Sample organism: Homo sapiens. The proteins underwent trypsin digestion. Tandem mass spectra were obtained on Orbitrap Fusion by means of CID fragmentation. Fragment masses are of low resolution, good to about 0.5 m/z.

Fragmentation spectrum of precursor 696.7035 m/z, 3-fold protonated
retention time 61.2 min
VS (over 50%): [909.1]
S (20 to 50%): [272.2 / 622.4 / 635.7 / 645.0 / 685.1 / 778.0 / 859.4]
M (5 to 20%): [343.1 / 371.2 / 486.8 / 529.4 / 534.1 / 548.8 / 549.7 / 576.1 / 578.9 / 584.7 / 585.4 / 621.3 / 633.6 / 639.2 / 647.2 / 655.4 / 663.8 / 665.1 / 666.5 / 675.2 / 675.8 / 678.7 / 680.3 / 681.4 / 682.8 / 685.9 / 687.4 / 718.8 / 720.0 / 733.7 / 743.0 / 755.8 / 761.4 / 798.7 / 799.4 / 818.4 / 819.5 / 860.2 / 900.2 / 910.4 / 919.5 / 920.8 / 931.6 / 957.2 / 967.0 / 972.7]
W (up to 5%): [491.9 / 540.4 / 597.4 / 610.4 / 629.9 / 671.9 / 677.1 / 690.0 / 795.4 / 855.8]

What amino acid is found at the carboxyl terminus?
R = arginine.

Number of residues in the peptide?
It has 16 residues.

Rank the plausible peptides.
[TMT6plex]-ISVYYNEATGGK[Acetyl]YVPR
Estimated confidence: confident
Competing matches: n/a

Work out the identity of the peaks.
- 909.1: b14++
- 859.4: b13++
- 778.0: b12++
- 635.7: b9++
- 272.2: y2
- 687.4: y5-NH3
- 585.4: b8++
- 919.5: y8
- 761.4: y6
- 818.4: y7
- 655.4: b10-H2O++
- 529.4: b3
- 371.2: y3
- 343.1: b1
- 819.5: y7 iso1

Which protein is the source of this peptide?
Tubulin beta chain (TUBB, P07437), residues 47 to 62.